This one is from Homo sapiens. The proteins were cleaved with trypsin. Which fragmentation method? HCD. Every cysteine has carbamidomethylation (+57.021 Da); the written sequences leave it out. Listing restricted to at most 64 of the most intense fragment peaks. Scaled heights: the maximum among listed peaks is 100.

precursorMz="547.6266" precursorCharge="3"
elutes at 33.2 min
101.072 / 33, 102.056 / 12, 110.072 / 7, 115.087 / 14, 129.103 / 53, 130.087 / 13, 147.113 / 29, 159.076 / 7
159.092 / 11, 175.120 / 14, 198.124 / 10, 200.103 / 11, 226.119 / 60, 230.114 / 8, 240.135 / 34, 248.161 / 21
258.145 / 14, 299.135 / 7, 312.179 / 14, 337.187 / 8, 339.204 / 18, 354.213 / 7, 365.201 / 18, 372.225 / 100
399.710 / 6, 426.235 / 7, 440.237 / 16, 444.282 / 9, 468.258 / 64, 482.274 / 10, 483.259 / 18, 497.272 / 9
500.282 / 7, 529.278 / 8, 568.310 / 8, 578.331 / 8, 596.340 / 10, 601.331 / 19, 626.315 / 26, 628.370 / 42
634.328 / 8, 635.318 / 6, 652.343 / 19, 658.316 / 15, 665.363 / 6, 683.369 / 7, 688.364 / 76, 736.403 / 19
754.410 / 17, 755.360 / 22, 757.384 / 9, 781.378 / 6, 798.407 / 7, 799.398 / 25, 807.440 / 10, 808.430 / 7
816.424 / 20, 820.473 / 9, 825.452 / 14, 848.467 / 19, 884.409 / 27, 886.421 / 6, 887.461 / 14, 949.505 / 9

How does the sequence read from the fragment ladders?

In neutral form, the 3+ precursor at m/z 547.6266 has a mass of 1639.858 Da.

y ions in order from the C-terminus, measured from water plus a proton (19.018):
y1 147.113: +128.095 = K
y3 372.225: +225.112 = tentatively P + Q, order unknown
y4 500.282: +128.057 = Q
y5 601.331: +101.049 = T
y6 688.364: +87.033 = S
y7 816.424: +128.060 = Q
y8 887.461: +71.037 = A
Taking the last y ion from MH+ leaves 753.40 = a gap of unknown composition

Start at 1.007 (a proton) and follow the b series from the N-terminus:
b2 258.145: +257.138 = tentatively E + K, or R + T, order unknown
b4 483.259: +225.114 = tentatively P + Q, order unknown
b5 596.340: +113.081 = L/I
b6 683.369: +87.029 = S
b7 754.410: +71.041 = A
b8 825.452: +71.042 = A

Reading, N- to C-terminus: <gap 257.138><gap 225.114>LSAAQSTQ<gap 225.112>K (unresolved stretches are given as masses). Each L may be isoleucine.

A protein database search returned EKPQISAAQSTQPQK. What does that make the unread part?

- EK: calculated 257.138, observed 257.138
- PQ: calculated 225.111, observed 225.114
- PQ: calculated 225.111, observed 225.112
The peptide's calculated mass is 1639.853 Da.

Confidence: very high, 99%
Fragment annotation: 101.072 [immonium Q] | 102.056 [a1] | 129.103 [y1-H2O] | 130.087 [y1-NH3] | 147.113 [y1] | 159.076 [SA internal] | 198.124 [PQ-CO internal] | 200.103 [AQ internal] | 226.119 [PQ internal] | 230.114 [TQ internal] | 240.135 [b2-H2O] | 258.145 [b2] | 337.187 [b3-H2O] | 339.204 [PQI internal] | 354.213 [y3-H2O] | 372.225 [y3] | 399.710 [y7-H2O^2+] | 426.235 [PQIS internal] | 482.274 [y4-H2O] | 483.259 [b4] | 497.272 [PQISA internal] | 500.282 [y4] | 568.310 [PQISAA internal] | 578.331 [b5-H2O] | 596.340 [b5] | 601.331 [y5] | 626.315 [b12-H2O^2+] | 665.363 [b6-H2O] | 683.369 [b6] | 688.364 [y6] | 736.403 [b7-H2O] | 754.410 [b7] | 798.407 [y7-H2O] | 799.398 [y7-NH3] | 807.440 [b8-H2O] | 816.424 [y7] | 825.452 [b8] | 887.461 [y8]